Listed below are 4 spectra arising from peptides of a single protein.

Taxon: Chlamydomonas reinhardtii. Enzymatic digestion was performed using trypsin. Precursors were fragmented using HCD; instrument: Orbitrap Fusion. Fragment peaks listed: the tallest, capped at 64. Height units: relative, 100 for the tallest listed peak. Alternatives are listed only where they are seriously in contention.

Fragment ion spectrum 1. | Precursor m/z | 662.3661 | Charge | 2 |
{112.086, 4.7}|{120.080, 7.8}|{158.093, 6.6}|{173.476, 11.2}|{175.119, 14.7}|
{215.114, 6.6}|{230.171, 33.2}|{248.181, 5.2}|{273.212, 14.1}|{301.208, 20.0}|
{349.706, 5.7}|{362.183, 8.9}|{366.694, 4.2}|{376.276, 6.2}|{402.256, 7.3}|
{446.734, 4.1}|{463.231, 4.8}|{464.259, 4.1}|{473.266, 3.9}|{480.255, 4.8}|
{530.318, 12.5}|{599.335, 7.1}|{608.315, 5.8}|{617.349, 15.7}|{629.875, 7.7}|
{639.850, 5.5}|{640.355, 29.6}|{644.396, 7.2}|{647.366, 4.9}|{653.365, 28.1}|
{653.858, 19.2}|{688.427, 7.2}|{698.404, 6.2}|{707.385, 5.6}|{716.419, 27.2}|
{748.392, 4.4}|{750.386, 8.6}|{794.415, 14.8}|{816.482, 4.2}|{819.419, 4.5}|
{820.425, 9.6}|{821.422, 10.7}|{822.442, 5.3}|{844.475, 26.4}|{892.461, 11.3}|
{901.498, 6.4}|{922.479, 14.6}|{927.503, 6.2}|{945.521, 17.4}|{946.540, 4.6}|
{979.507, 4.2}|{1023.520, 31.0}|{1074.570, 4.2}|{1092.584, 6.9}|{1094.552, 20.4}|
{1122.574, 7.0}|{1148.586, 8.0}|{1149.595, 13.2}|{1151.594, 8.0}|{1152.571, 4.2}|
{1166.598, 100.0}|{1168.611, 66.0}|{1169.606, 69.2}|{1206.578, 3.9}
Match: [TMT6plex]-ATQSVQTFGR (prob. 0.99)
Matched peaks:
ion	m/z
y(1)	175.119
y(4)	480.255
y(5)	608.315
y(6)	707.385
y(7)	794.415
y(8)	922.479
y(9)	1023.520
b(1)	301.208
b(2)	402.256
b(3)	530.318
b(4)	617.349
b(5)	716.419
b(6)	844.475
b(7)	945.521
b(8)	1092.584
b(9)	1149.595
y(1)-NH3	158.093
y(2)-NH3	215.114
y(3)-NH3	362.183
y(4)-NH3	463.231
b(4)-H2O	599.335
b(5)-H2O	698.404
b(7)-H2O	927.503
b(8)-H2O	1074.570
a(1)	273.212
a(6)	816.482
prec-H2O 2+	653.365
prec-NH3 2+	653.858
Imm-R-NH3	112.086
Imm-F	120.080
tag ion	230.171

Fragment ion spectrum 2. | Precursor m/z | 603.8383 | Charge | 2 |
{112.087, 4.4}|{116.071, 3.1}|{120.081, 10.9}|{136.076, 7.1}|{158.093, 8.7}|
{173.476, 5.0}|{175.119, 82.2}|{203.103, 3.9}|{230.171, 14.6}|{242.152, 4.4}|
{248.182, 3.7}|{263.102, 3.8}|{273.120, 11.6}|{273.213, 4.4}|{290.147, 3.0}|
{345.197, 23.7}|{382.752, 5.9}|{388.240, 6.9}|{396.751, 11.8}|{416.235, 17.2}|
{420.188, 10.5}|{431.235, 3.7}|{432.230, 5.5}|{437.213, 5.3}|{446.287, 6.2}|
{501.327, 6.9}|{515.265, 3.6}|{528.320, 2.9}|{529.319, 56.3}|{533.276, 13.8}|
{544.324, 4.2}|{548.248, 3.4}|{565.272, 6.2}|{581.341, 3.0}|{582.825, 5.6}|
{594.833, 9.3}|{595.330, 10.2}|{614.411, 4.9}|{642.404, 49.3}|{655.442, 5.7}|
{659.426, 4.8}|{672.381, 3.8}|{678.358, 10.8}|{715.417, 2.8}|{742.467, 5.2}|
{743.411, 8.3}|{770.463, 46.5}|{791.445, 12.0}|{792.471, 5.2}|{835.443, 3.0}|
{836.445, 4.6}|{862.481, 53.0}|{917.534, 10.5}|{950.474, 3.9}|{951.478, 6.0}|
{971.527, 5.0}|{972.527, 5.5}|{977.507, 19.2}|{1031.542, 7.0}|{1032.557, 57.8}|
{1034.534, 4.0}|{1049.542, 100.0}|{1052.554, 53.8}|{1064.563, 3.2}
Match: [TMT6plex]-DALLQFDR (prob. 0.99)
Matched peaks:
ion	m/z
y(1)	175.119
y(2)	290.147
y(3)	437.213
y(4)	565.272
y(5)	678.358
y(6)	791.445
y(7)	862.481
b(1)	345.197
b(2)	416.235
b(3)	529.319
b(4)	642.404
b(5)	770.463
b(6)	917.534
b(7)	1032.557
y(1)-NH3	158.093
y(2)-NH3	273.120
y(3)-NH3	420.188
y(4)-NH3	548.248
a(2)	388.240
a(3)	501.327
a(4)	614.411
a(5)	742.467
prec-H2O 2+	594.833
prec-NH3 2+	595.330
internal LQ	242.152
internal FD	263.102
Imm-R-NH3	112.087
Imm-F	120.081
tag ion	230.171
Probably co-isolated: [TMT6plex]-SDTPILDYQLQQR (3+, m/z 602.66): y(3) 431.235, b(2) 432.230, b(3) 533.276, y(4) 544.324, y(5) 672.381, b(5) 743.411, y(6) 835.443, y(7) 950.474, b(7) 971.527

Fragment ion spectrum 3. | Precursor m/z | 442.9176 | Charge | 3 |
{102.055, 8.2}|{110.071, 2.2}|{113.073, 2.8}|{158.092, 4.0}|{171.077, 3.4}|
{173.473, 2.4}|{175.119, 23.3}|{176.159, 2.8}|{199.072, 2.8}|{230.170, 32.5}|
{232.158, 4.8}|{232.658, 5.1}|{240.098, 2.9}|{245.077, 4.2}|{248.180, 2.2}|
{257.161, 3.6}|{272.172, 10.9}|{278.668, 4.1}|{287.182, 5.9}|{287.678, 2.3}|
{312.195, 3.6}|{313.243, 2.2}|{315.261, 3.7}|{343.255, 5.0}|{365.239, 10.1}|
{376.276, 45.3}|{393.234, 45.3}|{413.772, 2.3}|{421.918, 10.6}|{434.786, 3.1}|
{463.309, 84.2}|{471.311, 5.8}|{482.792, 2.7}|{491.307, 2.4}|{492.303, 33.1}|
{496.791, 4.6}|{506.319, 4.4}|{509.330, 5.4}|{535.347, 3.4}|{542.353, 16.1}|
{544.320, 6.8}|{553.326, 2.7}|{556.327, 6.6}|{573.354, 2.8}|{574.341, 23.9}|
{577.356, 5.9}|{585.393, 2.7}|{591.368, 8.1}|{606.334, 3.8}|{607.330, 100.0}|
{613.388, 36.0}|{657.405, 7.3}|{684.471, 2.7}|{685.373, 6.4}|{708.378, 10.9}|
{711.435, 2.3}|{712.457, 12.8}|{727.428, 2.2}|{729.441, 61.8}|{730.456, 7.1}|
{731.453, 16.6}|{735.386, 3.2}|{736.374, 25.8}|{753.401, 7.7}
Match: [TMT6plex]-YVDEQSK[TMT6plex] (prob. 0.95)
Matched peaks:
ion	m/z
y(1)	376.276
y(2)	463.309
y(2) 2+	232.158
y(3)	591.368
b(1)	393.234
b(2)	492.303
b(3)	607.330
b(4)	736.374
y(3)-H2O	573.354
y(3)-NH3	574.341
y(3)-H2O 2+	287.182
a(1)	365.239
a(4)	708.378
internal DE	245.077
Imm-E	102.055
tag ion	230.170

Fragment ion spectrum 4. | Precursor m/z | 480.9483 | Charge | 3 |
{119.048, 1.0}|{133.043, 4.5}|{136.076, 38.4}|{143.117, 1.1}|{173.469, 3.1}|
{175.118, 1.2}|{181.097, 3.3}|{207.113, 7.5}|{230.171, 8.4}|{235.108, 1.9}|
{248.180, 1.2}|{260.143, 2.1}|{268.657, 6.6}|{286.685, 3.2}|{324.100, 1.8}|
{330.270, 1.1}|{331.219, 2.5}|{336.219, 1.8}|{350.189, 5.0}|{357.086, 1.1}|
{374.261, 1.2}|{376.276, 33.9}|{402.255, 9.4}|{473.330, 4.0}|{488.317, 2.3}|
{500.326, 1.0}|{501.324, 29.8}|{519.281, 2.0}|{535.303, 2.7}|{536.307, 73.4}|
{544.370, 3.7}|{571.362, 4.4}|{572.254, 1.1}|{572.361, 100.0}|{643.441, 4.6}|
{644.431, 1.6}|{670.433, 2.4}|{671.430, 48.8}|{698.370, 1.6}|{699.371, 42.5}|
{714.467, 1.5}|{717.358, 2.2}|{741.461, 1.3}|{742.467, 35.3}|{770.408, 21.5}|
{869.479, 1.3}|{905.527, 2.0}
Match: [TMT6plex]-TAVAVAYC[Carbamidomethyl]K[TMT6plex] (prob. 0.99)
Matched peaks:
ion	m/z
y(1)	376.276
y(2)	536.307
y(2) 2+	268.657
y(3)	699.371
y(3) 2+	350.189
y(4)	770.408
y(5)	869.479
b(1)	331.219
b(2)	402.255
b(3)	501.324
b(4)	572.361
b(5)	671.430
b(6)	742.467
b(7)	905.527
y(2)-NH3	519.281
y(2)-NH3 2+	260.143
a(2)	374.261
a(3)	473.330
a(4)	544.370
internal AY-CO	207.113
internal AY	235.108
internal YC[Carbamidomethyl]	324.100
Imm-C(cam)	133.043
Imm-Y	136.076
tag ion	230.171

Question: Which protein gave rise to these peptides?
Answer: Small ribosomal subunit protein uS9c (CHLRE_13g573351v5, A8HSU7).

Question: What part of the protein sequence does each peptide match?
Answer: ATQSVQTFGR (2-11), TAVAVAYCK (14-22), YVDEQSK (95-101), DALLQFDR (106-113).

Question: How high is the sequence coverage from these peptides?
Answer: Together they cover 34 out of 142 residues (24%).